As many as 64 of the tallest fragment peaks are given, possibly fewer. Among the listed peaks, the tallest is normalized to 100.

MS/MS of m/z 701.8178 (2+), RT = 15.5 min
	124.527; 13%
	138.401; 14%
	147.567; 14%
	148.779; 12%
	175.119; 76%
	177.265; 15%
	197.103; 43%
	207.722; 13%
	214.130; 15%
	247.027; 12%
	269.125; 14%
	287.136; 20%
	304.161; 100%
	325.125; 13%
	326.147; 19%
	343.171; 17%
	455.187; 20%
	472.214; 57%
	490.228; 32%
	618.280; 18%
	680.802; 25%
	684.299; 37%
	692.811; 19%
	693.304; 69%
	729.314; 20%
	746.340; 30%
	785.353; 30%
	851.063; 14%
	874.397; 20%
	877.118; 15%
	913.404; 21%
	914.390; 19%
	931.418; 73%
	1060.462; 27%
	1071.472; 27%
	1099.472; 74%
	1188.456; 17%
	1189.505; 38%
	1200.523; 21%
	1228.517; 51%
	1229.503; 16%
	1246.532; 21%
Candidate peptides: {"GREEGQQQGEER": "99%"}
Precursor error: -1.6 ppm | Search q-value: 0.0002 | Cleavage: one end was not made by the enzyme | Order not fixed by the main ion series: G1-R2, G9-E10
Peak annotations: [(175.119, "y1"), (197.103, "b2-NH3"), (214.130, "b2"), (287.136, "y2-NH3"), (304.161, "y2"), (326.147, "b3-NH3"), (343.171, "b3"), (455.187, "b4-NH3"), (472.214, "b4"), (490.228, "y4"), (618.280, "y5"), (692.811, "prec-H2O++"), (693.304, "prec-NH3++"), (729.314, "y6-NH3"), (746.340, "y6"), (785.353, "b7"), (874.397, "y7"), (913.404, "b8"), (914.390, "y8-NH3"), (931.418, "y8"), (1060.462, "y9"), (1071.472, "a10"), (1099.472, "b10"), (1189.505, "y10"), (1200.523, "a11"), (1228.517, "b11")]

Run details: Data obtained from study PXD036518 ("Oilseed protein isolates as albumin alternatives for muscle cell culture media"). Recorded for this sample: organism: Glycine max; material: soybean protein isolate; extract: alkaline extraction, acid precipitation, soluble at pH 7.2, ultrafiltration 3 kDa. Proteins were cut into peptides with trypsin. Fragmentation: HCD; instrument: Orbitrap Exploris 480.